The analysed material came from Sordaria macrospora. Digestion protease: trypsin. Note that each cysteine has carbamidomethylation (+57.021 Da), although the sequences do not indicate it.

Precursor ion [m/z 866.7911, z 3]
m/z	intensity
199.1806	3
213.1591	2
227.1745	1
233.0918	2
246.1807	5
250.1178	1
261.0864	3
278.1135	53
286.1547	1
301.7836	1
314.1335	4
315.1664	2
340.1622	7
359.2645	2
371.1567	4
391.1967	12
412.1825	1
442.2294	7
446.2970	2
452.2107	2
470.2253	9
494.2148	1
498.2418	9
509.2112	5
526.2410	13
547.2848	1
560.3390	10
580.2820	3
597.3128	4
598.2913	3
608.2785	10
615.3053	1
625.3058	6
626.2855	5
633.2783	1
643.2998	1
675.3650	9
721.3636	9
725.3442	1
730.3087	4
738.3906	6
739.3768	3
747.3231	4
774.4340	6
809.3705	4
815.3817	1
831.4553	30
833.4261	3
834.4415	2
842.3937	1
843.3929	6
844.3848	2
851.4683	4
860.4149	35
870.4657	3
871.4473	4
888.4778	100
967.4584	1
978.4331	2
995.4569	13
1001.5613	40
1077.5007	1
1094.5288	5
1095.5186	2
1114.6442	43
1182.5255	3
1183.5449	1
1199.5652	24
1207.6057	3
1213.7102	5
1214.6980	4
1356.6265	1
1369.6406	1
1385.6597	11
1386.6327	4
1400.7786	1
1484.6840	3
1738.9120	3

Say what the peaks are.
internal LL-CO 199.18, internal VL 213.16, internal LL 227.17, y2 246.18, a2 250.12, b2-NH3 261.09, b2 278.11, internal WV 286.15, internal PTD 314.13, internal NSI 315.17, internal PAGN 340.16, y3 359.26, internal PTDG 371.16, b3 391.20, y4 446.30, internal PTDGV 470.23, internal PAGNW 526.24, y5 560.34, internal PAGNWV 625.31, y6 675.37, y7 774.43, y8 831.46, b8-NH3 843.39, b8 860.41, y9-H2O 870.47, y9-NH3 871.45, y9 888.48, y10 1001.56, y11 1114.64, b12 1199.57, y12 1213.71

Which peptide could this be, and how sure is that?
YNIPTDGVPAGNWVLLGGVDNSIVK
Chance of being right: 0.99

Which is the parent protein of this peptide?
Tr-type G domain-containing protein (SMACR_05788, A0A8S8ZHF0), residues 550 to 574.